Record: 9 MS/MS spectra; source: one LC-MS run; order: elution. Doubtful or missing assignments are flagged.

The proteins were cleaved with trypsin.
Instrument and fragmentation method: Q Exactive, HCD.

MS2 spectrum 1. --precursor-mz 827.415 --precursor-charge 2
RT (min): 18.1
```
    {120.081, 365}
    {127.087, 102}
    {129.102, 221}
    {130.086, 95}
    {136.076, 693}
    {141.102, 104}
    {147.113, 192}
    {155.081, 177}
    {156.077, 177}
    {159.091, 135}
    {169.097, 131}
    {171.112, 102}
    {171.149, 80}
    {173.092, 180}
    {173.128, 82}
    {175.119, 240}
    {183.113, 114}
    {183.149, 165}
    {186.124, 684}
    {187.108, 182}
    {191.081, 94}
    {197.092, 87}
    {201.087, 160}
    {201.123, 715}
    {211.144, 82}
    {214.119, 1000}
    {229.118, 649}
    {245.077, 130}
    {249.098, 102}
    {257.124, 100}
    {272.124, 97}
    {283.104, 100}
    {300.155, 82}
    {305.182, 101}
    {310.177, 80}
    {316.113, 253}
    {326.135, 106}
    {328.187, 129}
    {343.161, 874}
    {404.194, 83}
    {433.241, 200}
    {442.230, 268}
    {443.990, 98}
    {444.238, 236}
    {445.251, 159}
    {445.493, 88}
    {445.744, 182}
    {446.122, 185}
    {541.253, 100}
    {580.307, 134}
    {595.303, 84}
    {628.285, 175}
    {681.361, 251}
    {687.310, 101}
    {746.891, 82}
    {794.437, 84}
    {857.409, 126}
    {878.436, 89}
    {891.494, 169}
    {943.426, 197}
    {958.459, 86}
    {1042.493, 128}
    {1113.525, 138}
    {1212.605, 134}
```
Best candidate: NVEVVAVSIDSHFTH [99%]
Peak identities:
y1: 156.077
y2: 257.124
y3: 404.194
y4: 541.253
y5: 628.285
y8: 943.426
y9: 1042.493
y10: 1113.525
y11: 1212.605
b2: 214.119
b3: 343.161
b4: 442.230
b2-NH3: 197.092
b3-NH3: 326.135
b6-NH3: 595.303
a2: 186.124
int VEV-H2O: 310.177
int VEV: 328.187
F immonium: 120.081

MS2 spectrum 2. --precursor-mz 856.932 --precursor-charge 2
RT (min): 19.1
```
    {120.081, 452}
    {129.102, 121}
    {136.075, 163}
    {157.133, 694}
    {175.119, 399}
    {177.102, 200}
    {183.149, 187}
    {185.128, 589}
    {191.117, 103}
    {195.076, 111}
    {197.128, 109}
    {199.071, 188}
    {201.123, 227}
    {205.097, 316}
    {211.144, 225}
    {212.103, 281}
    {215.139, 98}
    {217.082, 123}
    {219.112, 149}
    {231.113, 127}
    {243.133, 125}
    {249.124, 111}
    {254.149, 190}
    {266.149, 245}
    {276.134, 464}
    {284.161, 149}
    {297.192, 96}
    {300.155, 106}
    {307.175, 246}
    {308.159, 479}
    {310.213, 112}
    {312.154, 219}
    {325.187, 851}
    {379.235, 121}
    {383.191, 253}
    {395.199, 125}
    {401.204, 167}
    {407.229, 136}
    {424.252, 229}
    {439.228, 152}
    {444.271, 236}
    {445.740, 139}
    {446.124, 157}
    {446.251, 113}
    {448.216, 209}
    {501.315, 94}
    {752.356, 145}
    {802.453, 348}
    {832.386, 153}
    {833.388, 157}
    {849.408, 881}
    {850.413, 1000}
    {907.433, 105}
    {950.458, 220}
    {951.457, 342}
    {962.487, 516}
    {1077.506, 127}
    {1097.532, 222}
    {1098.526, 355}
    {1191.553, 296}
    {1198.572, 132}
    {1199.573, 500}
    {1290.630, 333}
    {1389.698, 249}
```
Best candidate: AIESLTFTPPSEYTR as its M+1 isotope [99%]
Peak identities:
y1: 175.119
y3: 439.228
y6: 752.356
y7: 849.408
y8: 950.458
y9: 1097.532
y10: 1198.572
b2: 185.128
b4: 401.204
y7-NH3: 832.386
b4-H2O: 383.191
a2: 157.133
F immonium: 120.081
Y immonium: 136.075
y7-NH3+i: 833.388
y7+i: 850.413
y8+i: 951.457
y9+i: 1098.526
y10+i: 1199.573

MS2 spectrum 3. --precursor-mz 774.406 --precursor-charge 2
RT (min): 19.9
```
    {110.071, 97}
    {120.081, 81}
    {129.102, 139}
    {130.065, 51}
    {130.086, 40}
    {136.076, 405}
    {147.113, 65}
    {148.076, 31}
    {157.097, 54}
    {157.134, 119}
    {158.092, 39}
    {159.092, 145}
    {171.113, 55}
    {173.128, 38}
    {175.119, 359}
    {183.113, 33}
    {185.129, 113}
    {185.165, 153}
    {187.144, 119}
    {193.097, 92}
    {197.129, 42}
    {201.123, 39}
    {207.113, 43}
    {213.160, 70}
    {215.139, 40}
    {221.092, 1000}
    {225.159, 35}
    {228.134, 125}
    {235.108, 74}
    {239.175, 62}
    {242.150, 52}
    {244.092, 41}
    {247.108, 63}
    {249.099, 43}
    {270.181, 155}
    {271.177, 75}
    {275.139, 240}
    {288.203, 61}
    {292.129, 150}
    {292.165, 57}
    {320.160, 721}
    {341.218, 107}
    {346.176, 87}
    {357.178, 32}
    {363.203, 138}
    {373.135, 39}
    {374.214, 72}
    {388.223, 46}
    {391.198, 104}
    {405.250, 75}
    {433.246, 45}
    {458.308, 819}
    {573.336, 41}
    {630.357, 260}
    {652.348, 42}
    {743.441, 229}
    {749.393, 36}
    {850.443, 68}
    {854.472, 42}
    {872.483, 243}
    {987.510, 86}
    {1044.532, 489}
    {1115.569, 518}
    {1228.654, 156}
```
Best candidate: no confident match

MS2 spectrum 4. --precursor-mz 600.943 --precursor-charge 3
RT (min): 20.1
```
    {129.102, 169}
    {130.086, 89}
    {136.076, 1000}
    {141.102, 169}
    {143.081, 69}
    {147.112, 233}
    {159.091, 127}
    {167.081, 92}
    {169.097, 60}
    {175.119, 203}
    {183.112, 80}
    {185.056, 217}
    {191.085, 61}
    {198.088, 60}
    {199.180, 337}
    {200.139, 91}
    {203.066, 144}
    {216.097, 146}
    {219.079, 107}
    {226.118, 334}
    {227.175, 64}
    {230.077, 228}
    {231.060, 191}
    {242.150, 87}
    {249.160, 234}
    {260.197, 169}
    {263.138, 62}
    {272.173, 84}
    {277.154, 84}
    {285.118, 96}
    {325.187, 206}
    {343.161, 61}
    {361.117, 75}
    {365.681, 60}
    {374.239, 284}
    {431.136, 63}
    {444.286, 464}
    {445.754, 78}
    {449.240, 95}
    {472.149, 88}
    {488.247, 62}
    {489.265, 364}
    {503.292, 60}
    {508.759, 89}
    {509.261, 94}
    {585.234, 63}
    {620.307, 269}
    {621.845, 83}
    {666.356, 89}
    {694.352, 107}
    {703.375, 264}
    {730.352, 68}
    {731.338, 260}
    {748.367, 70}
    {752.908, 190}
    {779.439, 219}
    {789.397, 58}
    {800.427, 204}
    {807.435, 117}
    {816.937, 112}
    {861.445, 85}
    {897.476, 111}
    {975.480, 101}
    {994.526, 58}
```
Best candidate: DDSQSMLYLQMN[+0.9840]NLK [90%]; or DDSQSMLYLQMNN[+0.9840]LK [10%]
The fragments leave the site open.
Peak identities for the first candidate:
y1: 147.112
y2: 260.197
y3: 374.239
y4: 489.265
y5: 620.307
y6: 748.367
y7: 861.445
b2: 231.060
y1-H2O: 129.102
y1-NH3: 130.086
y6-NH3: 731.338
a2: 203.066
int N[+0.9840]NL: 343.161
int MN[+0.9840]N: 361.117
Y immonium: 136.076

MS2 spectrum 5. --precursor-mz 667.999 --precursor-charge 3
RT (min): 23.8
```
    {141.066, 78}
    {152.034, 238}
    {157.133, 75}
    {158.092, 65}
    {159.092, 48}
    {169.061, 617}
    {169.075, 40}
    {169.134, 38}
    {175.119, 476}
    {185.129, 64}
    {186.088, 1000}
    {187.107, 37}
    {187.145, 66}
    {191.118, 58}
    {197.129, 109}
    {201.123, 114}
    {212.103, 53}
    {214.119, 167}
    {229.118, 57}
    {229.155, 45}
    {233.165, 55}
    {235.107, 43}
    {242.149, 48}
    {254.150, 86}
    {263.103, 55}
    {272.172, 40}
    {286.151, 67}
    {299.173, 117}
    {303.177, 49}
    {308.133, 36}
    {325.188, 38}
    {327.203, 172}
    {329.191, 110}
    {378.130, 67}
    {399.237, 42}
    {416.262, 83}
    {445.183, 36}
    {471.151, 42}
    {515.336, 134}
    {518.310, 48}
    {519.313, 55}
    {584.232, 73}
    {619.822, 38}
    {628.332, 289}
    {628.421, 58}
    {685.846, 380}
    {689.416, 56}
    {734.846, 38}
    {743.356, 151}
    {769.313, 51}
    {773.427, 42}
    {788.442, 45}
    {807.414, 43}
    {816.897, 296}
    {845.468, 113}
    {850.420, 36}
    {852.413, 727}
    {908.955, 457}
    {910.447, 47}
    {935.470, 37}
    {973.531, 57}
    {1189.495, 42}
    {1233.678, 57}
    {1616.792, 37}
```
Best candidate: GQIAFDDFIQGC[+57.0215]IVLQR plus a sodium ion in place of a proton (+21.982 Da), site not determined [90%]
Peak identities:
y1: 175.119
y2: 303.177
y3: 416.262
y4: 515.336
y5: 628.421
y6: 788.442
y7: 845.468
y8: 973.531
y10: 1233.678
y11(2+): 685.846
y12(2+): 743.356
y13(2+): 816.897
y14(2+): 852.413
y15(2+): 908.955
b2: 186.088
b3: 299.173
b7: 769.313
y2-NH3: 286.151
y3-NH3: 399.237
y12-NH3(2+): 734.846
b2-NH3: 169.061
a2: 158.092
int IA-CO: 157.133
int IA: 185.129
int FD-CO: 235.107
int QI: 242.149
int FD: 263.103
int AFDD[+21.9819]: 471.151

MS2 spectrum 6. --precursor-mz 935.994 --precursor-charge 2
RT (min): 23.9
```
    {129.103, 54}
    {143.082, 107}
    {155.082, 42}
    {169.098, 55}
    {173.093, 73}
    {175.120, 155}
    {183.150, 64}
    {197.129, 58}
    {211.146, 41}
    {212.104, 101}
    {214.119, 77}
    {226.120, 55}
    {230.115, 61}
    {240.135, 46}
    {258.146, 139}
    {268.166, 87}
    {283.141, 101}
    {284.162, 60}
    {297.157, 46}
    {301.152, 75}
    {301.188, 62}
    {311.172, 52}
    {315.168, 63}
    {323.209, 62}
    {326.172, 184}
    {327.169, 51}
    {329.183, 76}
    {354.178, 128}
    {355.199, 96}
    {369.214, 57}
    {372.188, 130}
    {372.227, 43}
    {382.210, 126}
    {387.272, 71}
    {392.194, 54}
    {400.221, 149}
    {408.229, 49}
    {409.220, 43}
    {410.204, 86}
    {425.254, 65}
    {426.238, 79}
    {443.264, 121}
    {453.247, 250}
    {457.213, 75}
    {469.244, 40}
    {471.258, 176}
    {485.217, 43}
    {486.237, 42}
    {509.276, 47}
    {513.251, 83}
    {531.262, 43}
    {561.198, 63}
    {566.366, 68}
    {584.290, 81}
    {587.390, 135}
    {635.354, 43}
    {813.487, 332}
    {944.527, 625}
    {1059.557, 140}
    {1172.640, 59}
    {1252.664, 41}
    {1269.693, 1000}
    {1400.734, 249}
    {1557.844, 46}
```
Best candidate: AAATGVMPLDMPESILVR [99%]
Peak identities:
y1: 175.120
y3: 387.272
y5: 587.390
y7: 813.487
y8: 944.527
y9: 1059.557
y10: 1172.640
y11: 1269.693
y11(2+): 635.354
y12: 1400.734
b2: 143.082
b3: 214.119
b4: 315.168
b5: 372.188
b6: 471.258
y11-NH3: 1252.664
b4-H2O: 297.157
b5-H2O: 354.178
b6-H2O: 453.247
b7-H2O: 584.290
a6: 443.264
int AT-H2O: 155.082
int AT: 173.093
int PL-CO: 183.150
int PL: 211.146
int ATG-H2O: 212.104
int ATG: 230.115
int TGV-H2O: 240.135
int TGV: 258.146
int AATG: 301.152
int PLD: 326.172
int ATGV: 329.183
int MPLD: 457.213

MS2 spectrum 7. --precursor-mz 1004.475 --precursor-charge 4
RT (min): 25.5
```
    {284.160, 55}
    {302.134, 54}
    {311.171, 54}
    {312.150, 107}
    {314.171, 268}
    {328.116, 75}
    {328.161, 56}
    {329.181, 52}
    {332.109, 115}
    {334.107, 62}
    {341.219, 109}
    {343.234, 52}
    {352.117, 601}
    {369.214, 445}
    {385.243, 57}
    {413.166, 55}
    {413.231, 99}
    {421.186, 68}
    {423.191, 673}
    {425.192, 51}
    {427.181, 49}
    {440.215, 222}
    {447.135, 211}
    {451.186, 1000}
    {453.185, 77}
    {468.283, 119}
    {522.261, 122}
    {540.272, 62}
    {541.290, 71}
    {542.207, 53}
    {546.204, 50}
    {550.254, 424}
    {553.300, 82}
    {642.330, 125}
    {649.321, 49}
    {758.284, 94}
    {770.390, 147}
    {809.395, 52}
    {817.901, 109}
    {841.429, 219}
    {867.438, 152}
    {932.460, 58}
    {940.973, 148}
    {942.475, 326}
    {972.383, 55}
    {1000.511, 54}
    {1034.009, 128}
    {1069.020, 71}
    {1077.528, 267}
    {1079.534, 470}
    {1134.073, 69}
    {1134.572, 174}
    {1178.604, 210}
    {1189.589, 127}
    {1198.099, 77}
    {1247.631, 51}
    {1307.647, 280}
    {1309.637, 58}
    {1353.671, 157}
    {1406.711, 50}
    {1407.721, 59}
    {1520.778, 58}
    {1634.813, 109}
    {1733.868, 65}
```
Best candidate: VTC[+47.9847]VVVDVSEDDPDVQISWFVNNVEVHTAQTQTHR [85%]
Peak identities:
y4: 541.290
y5: 642.330
y6: 770.390
y7: 841.429
y8: 942.475
y9: 1079.534
y9(2+): 540.272
y10: 1178.604
y11: 1307.647
y12: 1406.711
y14: 1634.813
y14(2+): 817.901
y15: 1733.868
y15(2+): 867.438
y16(2+): 940.973
y17(2+): 1034.009
y18(2+): 1077.528
y19(2+): 1134.073
y20(2+): 1198.099
y21(2+): 1247.631
y23(2+): 1353.671
b3: 352.117
b4: 451.186
b5: 550.254
b6: 649.321
y14-NH3(2+): 809.395
y16-NH3(2+): 932.460
y18-NH3(2+): 1069.020
y20-NH3(2+): 1189.589
b3-H2O: 334.107
a4: 423.191
a5: 522.261
int DVS: 302.134
int QIS-H2O: 311.171
int VVD: 314.171
int DDP: 328.116
int VNN: 328.161
int QIS: 329.181
int SED: 332.109
int VQI: 341.219
int SWF: 421.186
int DPDV: 427.181
int PDVQ: 440.215
int SEDD: 447.135
int PDVQI: 553.300
y19(2+)+i: 1134.572
y12+i: 1407.721

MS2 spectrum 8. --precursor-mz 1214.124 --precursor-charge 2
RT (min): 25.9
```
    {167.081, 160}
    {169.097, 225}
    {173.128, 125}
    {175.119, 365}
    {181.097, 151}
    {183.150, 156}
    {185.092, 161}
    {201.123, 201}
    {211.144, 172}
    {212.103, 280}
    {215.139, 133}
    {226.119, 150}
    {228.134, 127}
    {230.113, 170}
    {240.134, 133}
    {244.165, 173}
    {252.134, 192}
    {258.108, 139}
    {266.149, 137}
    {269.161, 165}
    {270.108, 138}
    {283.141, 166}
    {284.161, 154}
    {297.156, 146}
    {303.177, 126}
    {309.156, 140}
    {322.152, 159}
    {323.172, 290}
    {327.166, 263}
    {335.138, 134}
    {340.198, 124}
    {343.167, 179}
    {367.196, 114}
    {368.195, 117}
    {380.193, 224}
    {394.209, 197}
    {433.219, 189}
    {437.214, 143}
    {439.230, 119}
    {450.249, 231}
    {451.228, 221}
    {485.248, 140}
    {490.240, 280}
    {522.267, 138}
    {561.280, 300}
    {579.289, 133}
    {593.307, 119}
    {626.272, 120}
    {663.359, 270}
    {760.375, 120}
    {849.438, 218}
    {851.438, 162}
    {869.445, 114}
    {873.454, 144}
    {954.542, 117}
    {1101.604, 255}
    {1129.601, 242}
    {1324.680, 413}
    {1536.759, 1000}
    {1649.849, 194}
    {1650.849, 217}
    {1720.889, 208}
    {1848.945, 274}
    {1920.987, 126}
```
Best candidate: GAGPGPAAGAALPDQSFLWNVFQR [90%]
Peak identities:
y1: 175.119
y2: 303.177
y3: 450.249
y5: 663.359
y6: 849.438
y10: 1324.680
y12: 1536.759
y13: 1649.849
y14: 1720.889
y16: 1848.945
b4: 283.141
b6: 437.214
b8: 579.289
y3-NH3: 433.219
b5-H2O: 322.152
b7-H2O: 490.240
b8-H2O: 561.280
b11-H2O: 760.375
b12-H2O: 873.454
int GPG: 212.103
int AGP: 226.119
int PAA: 240.134
int PGP: 252.134
int GPAA: 297.156
int GPGP: 309.156
int PGPA: 323.172
int PAAGA: 368.195
int PGPAA: 394.209
int PAAGAA: 439.230
int PGPAAG: 451.228
y13+i: 1650.849

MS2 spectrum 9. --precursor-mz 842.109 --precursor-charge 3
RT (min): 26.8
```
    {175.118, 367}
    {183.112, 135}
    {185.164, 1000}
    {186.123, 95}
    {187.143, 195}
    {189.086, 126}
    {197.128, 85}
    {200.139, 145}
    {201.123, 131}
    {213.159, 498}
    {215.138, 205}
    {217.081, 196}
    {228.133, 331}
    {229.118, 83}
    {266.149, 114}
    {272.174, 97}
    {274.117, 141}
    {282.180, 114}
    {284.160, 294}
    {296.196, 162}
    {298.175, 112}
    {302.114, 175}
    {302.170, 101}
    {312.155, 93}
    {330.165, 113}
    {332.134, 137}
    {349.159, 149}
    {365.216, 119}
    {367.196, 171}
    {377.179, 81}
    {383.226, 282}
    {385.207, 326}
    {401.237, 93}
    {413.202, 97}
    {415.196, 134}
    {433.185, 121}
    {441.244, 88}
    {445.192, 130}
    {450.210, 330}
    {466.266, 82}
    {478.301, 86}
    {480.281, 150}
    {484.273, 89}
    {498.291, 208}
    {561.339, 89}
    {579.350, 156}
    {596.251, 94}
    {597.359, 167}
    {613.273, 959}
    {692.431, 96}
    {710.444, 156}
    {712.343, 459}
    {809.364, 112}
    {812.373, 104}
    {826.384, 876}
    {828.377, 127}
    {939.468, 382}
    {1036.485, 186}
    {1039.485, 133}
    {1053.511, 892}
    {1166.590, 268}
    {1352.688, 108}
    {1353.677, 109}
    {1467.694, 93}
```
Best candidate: VISTLTISEIDWLNLNVYTC[+71.0371]R [75%]
Peak identities:
y1: 175.118
y3: 450.210
y4: 613.273
y5: 712.343
y6: 826.384
y7: 939.468
y8: 1053.511
y9: 1166.590
y11: 1467.694
b2: 213.159
b4: 401.237
y2-NH3: 332.134
y3-NH3: 433.185
y4-NH3: 596.251
y6-NH3: 809.364
y8-NH3: 1036.485
b3-H2O: 282.180
b4-H2O: 383.226
b6-H2O: 597.359
b7-H2O: 710.444
a2: 185.164
int IS-H2O: 183.112
int TL-CO: 187.143
int ST: 189.086
int TL-H2O: 197.128
int LN-CO: 200.139
int IS: 201.123
int TL: 215.138
int SE: 217.081
int LN: 228.133
int ID: 229.118
int DW-CO: 274.117
int IST-H2O: 284.160
int DW: 302.114
int IST: 302.170
int ISE-H2O: 312.155
int ISE: 330.165
int NVY: 377.179
int IDW: 415.196
int NLNV: 441.244
int SEID: 445.192